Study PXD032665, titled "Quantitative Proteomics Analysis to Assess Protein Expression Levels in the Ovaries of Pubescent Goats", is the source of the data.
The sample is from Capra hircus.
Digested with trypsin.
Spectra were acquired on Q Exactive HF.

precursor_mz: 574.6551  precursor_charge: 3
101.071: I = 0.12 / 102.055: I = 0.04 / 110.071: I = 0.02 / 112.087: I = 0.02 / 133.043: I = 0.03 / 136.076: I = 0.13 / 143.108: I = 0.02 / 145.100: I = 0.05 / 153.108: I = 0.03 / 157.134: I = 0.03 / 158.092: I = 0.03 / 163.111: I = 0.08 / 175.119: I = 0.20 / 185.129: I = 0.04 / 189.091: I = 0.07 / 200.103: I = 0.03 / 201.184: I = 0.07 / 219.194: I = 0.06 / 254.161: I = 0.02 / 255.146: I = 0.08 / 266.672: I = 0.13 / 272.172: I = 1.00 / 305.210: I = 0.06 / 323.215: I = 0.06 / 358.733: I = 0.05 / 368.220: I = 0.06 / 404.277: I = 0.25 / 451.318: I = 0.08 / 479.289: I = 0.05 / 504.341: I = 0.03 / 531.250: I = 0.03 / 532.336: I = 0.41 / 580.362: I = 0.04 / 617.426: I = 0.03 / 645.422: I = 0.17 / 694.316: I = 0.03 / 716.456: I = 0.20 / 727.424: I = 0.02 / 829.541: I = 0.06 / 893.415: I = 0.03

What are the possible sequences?
(+304.21)-VQIALAQYSGDPR (confidence 0.99)

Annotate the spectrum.
101.071 = immonium Q, 112.087 = immonium R-NH3, 136.076 = immonium Y, 157.134 = int. IA-CO, 158.092 = y1-NH3, 175.119 = y1, 185.129 = int. IA, 200.103 = int. AQ, 254.161 = y2-H2O, 255.146 = y2-NH3, 272.172 = y2, 305.210 = whole tag, 404.277 = b1, 504.341 = a2, 531.250 = y5, 532.336 = b2, 617.426 = a3, 645.422 = b3, 694.316 = y6, 716.456 = b4, 829.541 = b5, 893.415 = y8

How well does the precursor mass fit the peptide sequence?
Theory gives m/z 574.6544; the error is then +1.2 ppm.

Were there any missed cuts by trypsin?
No.

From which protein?
Collagen type XII alpha 1 chain (COL12A1, A0A452F8J7), residues 1233 to 1245 (not unique: other genes encoding it, 2).